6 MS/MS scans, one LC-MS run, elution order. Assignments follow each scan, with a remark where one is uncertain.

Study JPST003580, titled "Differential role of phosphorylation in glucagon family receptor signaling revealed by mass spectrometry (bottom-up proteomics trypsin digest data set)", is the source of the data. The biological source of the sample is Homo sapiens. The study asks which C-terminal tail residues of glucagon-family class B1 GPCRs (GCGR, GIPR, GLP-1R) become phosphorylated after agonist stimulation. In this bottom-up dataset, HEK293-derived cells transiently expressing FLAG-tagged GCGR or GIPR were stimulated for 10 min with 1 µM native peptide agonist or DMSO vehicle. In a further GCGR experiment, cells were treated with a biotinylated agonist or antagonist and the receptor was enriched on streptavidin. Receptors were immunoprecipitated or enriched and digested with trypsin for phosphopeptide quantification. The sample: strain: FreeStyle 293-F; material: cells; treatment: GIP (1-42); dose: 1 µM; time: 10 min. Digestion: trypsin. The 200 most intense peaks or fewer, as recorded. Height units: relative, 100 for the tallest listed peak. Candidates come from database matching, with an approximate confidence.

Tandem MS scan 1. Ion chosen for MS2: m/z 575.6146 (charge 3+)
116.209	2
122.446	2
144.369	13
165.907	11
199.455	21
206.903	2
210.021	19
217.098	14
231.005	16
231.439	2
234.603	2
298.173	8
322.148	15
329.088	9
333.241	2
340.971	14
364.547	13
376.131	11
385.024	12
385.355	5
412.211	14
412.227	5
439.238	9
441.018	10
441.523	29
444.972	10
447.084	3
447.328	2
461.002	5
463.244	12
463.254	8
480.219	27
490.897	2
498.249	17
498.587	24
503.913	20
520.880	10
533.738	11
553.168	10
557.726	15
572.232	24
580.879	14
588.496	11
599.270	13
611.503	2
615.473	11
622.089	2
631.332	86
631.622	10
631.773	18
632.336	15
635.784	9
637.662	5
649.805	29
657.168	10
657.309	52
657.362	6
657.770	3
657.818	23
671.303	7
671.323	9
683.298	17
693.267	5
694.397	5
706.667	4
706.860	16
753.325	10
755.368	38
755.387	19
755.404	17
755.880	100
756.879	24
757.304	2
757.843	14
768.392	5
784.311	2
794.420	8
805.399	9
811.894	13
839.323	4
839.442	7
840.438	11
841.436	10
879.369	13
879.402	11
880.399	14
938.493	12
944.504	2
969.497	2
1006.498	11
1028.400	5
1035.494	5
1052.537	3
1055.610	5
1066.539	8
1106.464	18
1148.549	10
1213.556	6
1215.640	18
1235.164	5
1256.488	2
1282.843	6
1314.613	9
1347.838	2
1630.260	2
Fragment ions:
b4 412.21
y4 463.25
y14^3 503.91
y6 631.33
y6 13C 632.34
y12^2 657.31
y14^2 755.37
y7 768.39
y8 839.44
y9 938.49
y10-NH3 1035.49
y10 1052.54
Candidate: SQPVTC[Carbamidomethyl]NVAHPATNTK, probability 0.99
Theoretical neutral mass: 1723.8312 Da | Specificity: one end was not made by the enzyme

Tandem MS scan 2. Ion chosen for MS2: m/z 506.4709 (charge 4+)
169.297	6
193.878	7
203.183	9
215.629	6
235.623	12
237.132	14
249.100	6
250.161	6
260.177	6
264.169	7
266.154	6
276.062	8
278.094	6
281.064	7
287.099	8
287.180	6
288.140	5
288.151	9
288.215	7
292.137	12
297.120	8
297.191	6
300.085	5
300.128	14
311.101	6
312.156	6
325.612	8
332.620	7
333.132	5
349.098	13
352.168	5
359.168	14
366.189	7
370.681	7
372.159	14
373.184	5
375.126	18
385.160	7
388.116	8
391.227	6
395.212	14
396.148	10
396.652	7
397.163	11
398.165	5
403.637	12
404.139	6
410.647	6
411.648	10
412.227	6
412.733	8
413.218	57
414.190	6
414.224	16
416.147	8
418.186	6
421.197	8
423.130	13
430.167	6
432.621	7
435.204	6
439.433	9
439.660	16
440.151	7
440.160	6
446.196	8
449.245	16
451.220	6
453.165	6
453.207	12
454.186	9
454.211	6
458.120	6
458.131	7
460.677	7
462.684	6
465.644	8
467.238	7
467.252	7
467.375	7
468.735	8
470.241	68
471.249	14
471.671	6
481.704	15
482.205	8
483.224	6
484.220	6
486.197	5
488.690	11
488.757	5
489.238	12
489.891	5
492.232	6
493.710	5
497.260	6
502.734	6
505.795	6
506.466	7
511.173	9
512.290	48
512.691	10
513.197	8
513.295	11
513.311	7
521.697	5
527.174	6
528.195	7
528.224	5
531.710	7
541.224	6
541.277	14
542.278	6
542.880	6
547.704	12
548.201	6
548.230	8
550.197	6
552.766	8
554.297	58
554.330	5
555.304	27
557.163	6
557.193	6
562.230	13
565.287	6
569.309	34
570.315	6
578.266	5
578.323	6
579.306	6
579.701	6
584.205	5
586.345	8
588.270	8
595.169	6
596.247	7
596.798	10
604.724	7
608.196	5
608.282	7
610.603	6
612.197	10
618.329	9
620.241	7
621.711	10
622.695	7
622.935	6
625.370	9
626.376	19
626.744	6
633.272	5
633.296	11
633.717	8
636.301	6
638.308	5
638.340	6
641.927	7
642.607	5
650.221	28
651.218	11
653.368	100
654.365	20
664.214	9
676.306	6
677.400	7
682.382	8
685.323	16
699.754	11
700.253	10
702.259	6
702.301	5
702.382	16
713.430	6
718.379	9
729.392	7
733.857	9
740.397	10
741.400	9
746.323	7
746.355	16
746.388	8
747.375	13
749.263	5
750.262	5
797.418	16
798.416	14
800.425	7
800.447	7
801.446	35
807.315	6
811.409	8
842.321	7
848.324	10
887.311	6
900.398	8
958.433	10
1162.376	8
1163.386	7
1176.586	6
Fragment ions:
b2 237.13
y3-H2O 395.21
b3 397.16
b3 13C 398.17
y3 413.22
y3 13C 414.22
y15^4 481.70
b8^2 488.69
y4 512.29
y4 13C 513.30
b4 557.19
b9^2 562.23
y10^2 588.27
y14^3 596.25
y5 625.37
y15^3 641.93
y11-H2O^2 676.31
y11^2 685.32
b11^2 699.75
b11^2 13C 700.25
y12^2 733.86
y6 740.40
y6 13C 741.40
b6 848.32
Candidate: VHC[Carbamidomethyl]C[Carbamidomethyl]PH[Carbamidomethyl]GAFC[Carbamidomethyl]DLVHTR, probability 0.55; alternatively VHC[Carbamidomethyl]C[Carbamidomethyl]PHGAFC[Carbamidomethyl]D[Carbamidomethyl]LVHTR, probability 0.10; alternatively something unlisted, probability 0.35
Same sequence; the site is what is uncertain.

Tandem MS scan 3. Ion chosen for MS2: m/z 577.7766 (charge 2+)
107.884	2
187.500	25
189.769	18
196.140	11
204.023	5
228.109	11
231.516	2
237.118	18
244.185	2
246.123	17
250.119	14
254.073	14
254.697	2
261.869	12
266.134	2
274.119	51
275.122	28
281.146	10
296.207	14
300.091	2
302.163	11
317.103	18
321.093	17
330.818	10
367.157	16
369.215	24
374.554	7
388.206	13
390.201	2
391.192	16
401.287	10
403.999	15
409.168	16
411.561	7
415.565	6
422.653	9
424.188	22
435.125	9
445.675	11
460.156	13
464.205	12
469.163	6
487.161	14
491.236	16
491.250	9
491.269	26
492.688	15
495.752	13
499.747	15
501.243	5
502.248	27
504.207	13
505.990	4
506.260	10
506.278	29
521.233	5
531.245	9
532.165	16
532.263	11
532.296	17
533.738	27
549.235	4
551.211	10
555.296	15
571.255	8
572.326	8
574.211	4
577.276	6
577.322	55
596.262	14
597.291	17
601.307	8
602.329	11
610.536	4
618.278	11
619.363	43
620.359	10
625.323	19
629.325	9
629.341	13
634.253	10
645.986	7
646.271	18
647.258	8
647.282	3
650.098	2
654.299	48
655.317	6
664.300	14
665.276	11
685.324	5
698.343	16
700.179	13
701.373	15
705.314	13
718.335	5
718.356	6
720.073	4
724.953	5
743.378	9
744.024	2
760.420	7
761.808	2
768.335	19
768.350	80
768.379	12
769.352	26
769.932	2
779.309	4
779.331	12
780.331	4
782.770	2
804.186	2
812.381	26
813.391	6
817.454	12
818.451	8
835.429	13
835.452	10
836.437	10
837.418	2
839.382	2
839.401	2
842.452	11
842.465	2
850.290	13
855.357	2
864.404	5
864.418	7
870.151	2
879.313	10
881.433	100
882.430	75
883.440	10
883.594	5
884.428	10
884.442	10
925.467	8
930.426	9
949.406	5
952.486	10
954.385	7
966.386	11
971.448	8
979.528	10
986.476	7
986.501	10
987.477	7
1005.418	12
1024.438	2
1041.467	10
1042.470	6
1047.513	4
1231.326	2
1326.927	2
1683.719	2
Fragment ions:
y4-H2O^2 237.12
y4^2 246.12
b2 274.12
y3 390.20
int INY 391.19
y4 491.25
b4 501.24
y8^2 521.23
y5 654.30
b5 664.30
y6 768.35
y6 13C 769.35
y7-NH3 864.42
y7 881.43
y7 13C 882.43
y7 13C2 883.44
y7 13C3 884.44
y8-NH3 1024.44
y8 1041.47
y8 13C 1042.47
Candidate: LC[Carbamidomethyl]INYTNEK, probability 0.98
Theoretical neutral mass: 1153.5438 Da | Specificity: one end was not made by the enzyme

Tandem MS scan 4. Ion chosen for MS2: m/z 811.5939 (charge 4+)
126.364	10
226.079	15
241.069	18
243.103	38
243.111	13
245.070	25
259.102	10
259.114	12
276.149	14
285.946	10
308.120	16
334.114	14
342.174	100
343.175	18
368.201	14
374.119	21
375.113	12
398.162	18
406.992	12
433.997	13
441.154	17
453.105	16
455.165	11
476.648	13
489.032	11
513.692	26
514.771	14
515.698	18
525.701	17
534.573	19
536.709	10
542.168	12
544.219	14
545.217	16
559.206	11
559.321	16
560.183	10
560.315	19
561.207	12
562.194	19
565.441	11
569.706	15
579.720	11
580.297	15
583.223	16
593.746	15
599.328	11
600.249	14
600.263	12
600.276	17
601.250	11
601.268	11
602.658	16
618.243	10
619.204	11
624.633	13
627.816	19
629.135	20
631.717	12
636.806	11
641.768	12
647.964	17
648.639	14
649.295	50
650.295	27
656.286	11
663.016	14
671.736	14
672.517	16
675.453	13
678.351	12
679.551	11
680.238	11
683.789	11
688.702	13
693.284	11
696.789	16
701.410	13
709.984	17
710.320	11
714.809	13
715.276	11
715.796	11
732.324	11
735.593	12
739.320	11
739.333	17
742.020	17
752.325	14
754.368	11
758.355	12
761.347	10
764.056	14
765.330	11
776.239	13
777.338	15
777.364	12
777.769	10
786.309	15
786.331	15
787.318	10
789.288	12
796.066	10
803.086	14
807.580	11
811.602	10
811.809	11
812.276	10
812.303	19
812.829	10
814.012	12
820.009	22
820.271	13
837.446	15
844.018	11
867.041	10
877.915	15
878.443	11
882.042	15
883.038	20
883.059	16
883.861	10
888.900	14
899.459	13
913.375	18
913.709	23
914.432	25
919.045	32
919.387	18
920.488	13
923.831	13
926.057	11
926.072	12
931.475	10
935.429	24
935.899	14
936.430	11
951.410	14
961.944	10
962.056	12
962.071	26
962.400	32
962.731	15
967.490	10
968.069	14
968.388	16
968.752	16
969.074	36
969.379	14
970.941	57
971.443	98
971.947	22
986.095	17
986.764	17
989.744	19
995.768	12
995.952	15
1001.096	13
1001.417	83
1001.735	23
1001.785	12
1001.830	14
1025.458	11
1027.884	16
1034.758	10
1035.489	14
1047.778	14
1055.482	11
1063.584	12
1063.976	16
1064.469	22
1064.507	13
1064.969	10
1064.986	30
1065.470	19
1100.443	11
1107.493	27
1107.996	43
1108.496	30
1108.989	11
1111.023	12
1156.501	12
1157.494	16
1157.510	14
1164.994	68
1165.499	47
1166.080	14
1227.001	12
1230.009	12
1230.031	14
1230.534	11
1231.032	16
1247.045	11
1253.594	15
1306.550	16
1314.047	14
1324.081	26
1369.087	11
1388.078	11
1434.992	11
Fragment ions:
b2-NH3 226.08
b2 243.11
b3 342.17
b3 13C 343.18
int EED 374.12
b5-NH3 583.22
b5 600.26
y6 649.30
y6 13C 650.30
b6 715.28
b7 786.33
prec^4 811.60
y22^3 820.01
y15^2 877.92
y24^3 882.04
y8 914.43
y16^2 935.43
y17-H2O^2 961.94
y26^3 968.07
y17^2 970.94
y17^2 13C 971.44
y17^2 13C2 971.95
y27^3 1001.10
y18^2 1035.49
y19-NH3^2 1055.48
y19^2 1063.98
y19^2 13C 1064.47
y19^2 13C2 1064.97
y19^2 13C3 1065.47
y20^2 1107.49
y20^2 13C 1108.00
y20^2 13C2 1108.50
y20^2 13C3 1108.99
y21-NH3^2 1156.50
y21^2 1164.99
y21^2 13C 1165.50
y24-NH3^2 1314.05
Candidate: NQVEEDAEDSGEADDEEKPEIHKPGQNSF, probability 0.90
Theoretical neutral mass: 3242.3760 Da | Specificity: one end was not made by the enzyme

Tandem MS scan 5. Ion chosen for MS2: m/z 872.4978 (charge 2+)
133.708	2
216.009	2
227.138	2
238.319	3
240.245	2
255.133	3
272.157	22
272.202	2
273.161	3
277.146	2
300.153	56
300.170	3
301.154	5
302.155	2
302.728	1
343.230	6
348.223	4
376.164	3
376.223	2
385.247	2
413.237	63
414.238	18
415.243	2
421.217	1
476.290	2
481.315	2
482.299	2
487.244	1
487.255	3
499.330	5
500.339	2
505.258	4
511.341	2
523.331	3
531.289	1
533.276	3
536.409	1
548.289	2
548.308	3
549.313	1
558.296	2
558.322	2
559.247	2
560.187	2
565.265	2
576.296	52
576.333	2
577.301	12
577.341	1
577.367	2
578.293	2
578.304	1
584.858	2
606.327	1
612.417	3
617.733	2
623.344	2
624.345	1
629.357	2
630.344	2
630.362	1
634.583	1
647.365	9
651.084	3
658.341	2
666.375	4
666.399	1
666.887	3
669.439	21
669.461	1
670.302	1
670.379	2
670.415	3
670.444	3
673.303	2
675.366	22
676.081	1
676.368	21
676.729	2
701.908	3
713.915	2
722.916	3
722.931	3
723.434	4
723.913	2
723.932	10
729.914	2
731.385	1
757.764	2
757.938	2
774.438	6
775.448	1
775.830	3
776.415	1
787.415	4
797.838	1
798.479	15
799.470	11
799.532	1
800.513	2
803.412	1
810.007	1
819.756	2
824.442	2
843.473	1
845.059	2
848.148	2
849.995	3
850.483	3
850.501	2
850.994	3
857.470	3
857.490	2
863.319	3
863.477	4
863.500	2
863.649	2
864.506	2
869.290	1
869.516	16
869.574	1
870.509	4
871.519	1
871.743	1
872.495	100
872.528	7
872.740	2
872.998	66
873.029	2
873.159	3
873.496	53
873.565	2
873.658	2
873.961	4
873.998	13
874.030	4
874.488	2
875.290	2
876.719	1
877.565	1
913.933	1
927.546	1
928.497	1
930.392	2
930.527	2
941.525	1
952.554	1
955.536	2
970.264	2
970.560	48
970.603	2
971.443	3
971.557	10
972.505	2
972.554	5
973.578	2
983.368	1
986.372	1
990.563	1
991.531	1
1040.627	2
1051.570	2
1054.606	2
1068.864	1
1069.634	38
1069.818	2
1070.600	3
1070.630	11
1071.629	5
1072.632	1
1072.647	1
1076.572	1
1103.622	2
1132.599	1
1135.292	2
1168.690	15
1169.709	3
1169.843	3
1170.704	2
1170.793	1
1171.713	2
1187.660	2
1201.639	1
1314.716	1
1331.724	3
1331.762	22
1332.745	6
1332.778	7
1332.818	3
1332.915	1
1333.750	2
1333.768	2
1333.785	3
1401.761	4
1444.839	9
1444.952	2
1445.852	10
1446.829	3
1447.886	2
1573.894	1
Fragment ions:
a2 272.16
a2 13C 273.16
b2 300.15
b2 13C 301.15
b2 13C2 302.16
y3 343.23
int IYV 376.22
a3 385.25
b3 413.24
b3 13C 414.24
b3 13C2 415.24
y4-NH3 482.30
y4 499.33
a4 548.31
a4 13C 549.31
b4-H2O 558.30
b4 576.30
y11-NH3^2 576.33
b4 13C 577.30
y11^2 584.86
y5 612.42
y12^2 666.38
y6 669.44
b5 675.37
y13-H2O^2 713.92
y13^2 722.93
y13^2 13C 723.43
b6 774.44
b6 13C 775.45
y7 798.48
b7-H2O 857.47
prec-H2O^2 863.50
y8 869.52
prec^2 872.50
prec^2 13C 873.00
prec^2 13C2 873.50
b8-H2O 928.50
y9-H2O 952.55
y9 970.56
y9 13C 971.56
y9 13C2 972.55
y10 1069.63
y10 13C 1070.63
y10 13C2 1071.63
y10 13C3 1072.63
b10 1132.60
y11 1168.69
y12-NH3 1314.72
y12 1331.76
b12 1401.76
y13 1444.84
y13 13C 1445.85
y14 1573.89
Candidate: [Carbamidomethyl]-LEIYVVTAEGLRPVK, probability 0.70; alternatively something unlisted, probability 0.30

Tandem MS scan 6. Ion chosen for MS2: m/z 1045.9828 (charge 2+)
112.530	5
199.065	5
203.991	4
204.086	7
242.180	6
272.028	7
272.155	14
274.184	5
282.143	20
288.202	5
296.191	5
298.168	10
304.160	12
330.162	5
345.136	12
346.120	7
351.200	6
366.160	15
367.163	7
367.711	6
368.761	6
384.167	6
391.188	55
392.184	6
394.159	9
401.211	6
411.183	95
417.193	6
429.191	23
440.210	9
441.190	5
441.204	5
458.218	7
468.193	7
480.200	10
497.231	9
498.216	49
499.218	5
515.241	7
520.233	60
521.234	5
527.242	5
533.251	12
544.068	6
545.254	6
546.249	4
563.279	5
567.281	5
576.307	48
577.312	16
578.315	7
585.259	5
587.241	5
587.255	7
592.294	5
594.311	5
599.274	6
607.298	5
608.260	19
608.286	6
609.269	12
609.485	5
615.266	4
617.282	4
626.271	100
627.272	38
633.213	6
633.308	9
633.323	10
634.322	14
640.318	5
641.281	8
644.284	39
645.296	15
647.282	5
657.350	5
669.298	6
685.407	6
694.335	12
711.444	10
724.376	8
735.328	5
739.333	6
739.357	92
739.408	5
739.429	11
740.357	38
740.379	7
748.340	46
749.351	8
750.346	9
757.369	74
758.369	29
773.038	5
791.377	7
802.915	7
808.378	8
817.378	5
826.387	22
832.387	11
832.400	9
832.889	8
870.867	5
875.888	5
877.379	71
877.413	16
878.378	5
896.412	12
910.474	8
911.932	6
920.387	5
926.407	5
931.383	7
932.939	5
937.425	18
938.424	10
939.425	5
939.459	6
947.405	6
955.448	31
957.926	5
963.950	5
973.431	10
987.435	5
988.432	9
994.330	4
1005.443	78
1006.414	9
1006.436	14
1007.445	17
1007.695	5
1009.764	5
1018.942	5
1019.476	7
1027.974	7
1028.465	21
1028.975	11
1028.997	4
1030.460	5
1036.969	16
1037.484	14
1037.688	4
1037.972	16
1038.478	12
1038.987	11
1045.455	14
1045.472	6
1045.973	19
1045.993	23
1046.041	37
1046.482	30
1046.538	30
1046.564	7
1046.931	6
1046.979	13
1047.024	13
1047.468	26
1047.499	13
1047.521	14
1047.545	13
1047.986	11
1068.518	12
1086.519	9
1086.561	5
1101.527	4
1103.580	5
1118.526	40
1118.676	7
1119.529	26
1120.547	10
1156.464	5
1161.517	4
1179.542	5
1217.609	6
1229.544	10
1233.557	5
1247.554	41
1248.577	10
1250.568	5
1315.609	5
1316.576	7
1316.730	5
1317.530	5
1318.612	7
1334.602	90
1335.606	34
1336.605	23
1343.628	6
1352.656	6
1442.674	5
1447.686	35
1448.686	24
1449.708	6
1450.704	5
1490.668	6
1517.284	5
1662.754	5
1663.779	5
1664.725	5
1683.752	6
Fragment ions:
a2 272.16
b2-H2O 282.14
y2 304.16
int LES 330.16
int ESQ 345.14
int ESE 346.12
y3 391.19
b3-H2O 411.18
b3 429.19
b4-H2O 498.22
b4-H2O 13C 499.22
y4 520.23
y4 13C 521.23
b5-H2O 626.27
b5-H2O 13C 627.27
y5 633.32
b5 644.28
b6-H2O 739.36
b6-H2O 13C 740.36
y6 748.34
b6 757.37
b6 13C 758.37
b7-H2O 826.39
y7 877.38
y7 13C 878.38
y15^2 896.41
b8-H2O 955.45
b8 973.43
y8-H2O 987.44
y8-NH3 988.43
y8 1005.44
prec-H2O^2 1036.97
prec-NH3^2 1037.48
b9-H2O 1068.52
b9 1086.52
y9 1118.53
y9 13C 1119.53
y10-H2O 1229.54
y10 1247.55
y11-H2O 1316.58
y11 1334.60
y11 13C 1335.61
y11 13C2 1336.61
b11 1343.63
y12 1447.69
y12 13C 1448.69
y14 1662.75
b14-NH3 1683.75
Candidate: [Carbamidomethyl]-ELESQISELQEDLESER, probability 0.35; alternatively E[Carbamidomethyl]LESQISELQEDLESER, probability 0.25; alternatively something unlisted, probability 0.40
Same sequence; the site is what is uncertain.